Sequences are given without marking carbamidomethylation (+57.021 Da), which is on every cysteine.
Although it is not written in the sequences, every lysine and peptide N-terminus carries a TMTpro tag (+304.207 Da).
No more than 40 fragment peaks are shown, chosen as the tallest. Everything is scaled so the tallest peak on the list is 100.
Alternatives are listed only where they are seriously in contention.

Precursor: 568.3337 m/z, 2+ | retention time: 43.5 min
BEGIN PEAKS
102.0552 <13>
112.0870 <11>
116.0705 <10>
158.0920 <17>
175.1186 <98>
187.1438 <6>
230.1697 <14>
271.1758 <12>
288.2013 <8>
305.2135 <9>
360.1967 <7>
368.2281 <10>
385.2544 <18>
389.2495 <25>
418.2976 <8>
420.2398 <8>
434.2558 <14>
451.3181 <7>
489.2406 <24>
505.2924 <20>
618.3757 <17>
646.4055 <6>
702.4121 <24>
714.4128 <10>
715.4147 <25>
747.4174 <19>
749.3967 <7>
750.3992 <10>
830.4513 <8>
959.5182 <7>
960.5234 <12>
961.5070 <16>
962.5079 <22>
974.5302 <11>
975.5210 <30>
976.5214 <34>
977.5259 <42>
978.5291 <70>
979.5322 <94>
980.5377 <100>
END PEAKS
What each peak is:
175.1186 → y1
389.2495 → y3
702.4121 → y6
505.2924 → b2
747.4174 → b4
618.3757 → b3
158.0920 → y1-NH3
434.2558 → b1
102.0552 → imm. E
271.1758 → y2-NH3
112.0870 → imm. R-NH3
305.2135 → cleaved tag
288.2013 → y2
830.4513 → b5-H2O
Best match: EAIETLR
Conf.: secure
Modifications: only the fixed ones
Monoisotopic mass: 1134.6569 Da
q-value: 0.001

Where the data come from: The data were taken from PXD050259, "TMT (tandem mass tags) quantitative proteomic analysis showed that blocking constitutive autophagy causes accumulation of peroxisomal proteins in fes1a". Derived from Arabidopsis thaliana. Proteolysis was carried out with trypsin. The instrument was Q Exactive HF, and the fragmentation method was HCD.